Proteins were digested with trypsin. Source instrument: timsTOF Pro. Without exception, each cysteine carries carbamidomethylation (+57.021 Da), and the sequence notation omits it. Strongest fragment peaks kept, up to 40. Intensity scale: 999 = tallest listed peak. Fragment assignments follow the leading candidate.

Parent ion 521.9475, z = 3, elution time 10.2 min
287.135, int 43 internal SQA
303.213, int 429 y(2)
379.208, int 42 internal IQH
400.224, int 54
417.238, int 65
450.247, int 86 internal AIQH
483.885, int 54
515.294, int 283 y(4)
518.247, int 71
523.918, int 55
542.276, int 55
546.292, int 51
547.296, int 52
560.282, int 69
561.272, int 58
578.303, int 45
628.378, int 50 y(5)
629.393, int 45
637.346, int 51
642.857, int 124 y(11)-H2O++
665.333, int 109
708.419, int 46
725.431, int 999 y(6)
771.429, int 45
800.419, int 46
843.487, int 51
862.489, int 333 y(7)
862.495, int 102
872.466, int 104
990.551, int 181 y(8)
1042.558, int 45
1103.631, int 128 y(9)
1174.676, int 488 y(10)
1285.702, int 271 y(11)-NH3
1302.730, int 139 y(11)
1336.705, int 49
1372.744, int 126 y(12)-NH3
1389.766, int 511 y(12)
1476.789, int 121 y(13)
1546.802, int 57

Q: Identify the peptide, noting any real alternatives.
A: {"SSSQAIQHPLPDKR": 0.99}